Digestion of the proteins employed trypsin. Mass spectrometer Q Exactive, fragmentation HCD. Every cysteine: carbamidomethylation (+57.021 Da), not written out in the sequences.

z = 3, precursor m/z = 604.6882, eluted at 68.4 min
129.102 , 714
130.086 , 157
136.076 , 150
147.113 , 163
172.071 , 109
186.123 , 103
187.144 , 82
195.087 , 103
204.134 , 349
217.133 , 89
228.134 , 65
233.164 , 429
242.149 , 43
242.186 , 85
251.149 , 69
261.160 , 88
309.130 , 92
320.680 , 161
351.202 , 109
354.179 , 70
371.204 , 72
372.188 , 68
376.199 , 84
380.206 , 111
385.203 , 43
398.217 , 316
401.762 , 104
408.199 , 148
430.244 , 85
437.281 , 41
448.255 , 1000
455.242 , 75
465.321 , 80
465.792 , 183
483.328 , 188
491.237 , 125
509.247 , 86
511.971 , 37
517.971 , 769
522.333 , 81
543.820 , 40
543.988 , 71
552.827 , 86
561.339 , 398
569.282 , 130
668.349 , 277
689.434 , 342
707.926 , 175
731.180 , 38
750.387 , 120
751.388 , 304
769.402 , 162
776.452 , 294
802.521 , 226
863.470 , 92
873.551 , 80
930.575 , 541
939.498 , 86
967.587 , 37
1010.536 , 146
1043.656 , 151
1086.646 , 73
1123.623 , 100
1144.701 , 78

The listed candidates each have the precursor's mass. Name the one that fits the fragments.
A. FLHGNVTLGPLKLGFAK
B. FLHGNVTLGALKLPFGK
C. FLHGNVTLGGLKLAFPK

Answer B: FLHGNVTLGALKLPFGK. Matches among the b and y ions: 18 for A, 27 for B and 18 for C.

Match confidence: 99%
Ion assignments:
147.11 → y1+
204.13 → y2+
351.20 → y3+
448.26 → y4+
561.34 → y5+
689.43 → y6+
802.52 → y7+
401.76 → y7++
873.55 → y8+
437.28 → y8++
930.58 → y9+
465.79 → y9++
1043.66 → y10+
522.33 → y10++
1144.70 → y11+
707.93 → y14++
776.45 → y15++
517.97 → y15+++
261.16 → b2+
398.22 → b3+
455.24 → b4+
569.28 → b5+
668.35 → b6+
769.40 → b7+
385.20 → b7++
939.50 → b9+
1010.54 → b10+
1123.62 → b11+
129.10 → y1-H2O+
130.09 → y1-NH3+
186.12 → y2-H2O+
430.24 → y4-H2O+
380.21 → b3-H2O+
751.39 → b7-H2O+
376.20 → b7-H2O++
233.16 → a2+
172.07 → internal-GN
195.09 → internal-HG
242.15 → internal-LGA
242.19 → internal-LK
251.15 → internal-LH
309.13 → internal-HGN
372.19 → internal-GNVT
408.20 → internal-HGNV